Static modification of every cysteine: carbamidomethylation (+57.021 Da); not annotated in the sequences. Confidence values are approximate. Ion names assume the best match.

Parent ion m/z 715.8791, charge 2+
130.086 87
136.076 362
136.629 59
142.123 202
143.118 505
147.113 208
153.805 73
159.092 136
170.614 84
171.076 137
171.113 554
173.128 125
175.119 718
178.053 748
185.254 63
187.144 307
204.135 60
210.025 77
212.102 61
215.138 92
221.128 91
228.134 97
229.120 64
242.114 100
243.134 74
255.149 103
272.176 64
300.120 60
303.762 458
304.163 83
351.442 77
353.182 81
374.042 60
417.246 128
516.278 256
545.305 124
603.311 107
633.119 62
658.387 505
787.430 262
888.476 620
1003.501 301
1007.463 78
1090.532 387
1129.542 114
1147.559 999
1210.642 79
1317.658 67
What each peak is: 175.12 -> y1 +R | 304.16 -> y2 +E | 417.25 -> y3 +I | 545.31 -> y4 +Q | 658.39 -> y5 +L | 787.43 -> y6 +E | 888.48 -> y7 +T | 1003.50 -> y8 +D | 1090.53 -> y9 +S | 1147.56 -> y10 +G | 1317.66 -> y12 +GL | 171.11 -> b2 +LG | 1129.54 -> y10-18 | 143.12 -> a2 | 215.14 -> internal EL-28 | 228.13 -> internal GLG | 243.13 -> internal EL
Potential peptides:
1. LGLGSDTELQIER (99%)
Modifications: none; Backbone bonds with an ion: 12 of 12; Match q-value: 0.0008; Species: Equus caballus; Measured neutral mass: 1429.744 Da; Residues the ladder does not order: none

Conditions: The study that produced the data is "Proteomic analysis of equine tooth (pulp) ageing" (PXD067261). Origin (species): Equus caballus. The sample: material: dental pulp of cheek tooth; extract: guanidine hydrochloride extract. Enzyme used for proteolysis: trypsin. Acquisition instrument: Q Exactive HF.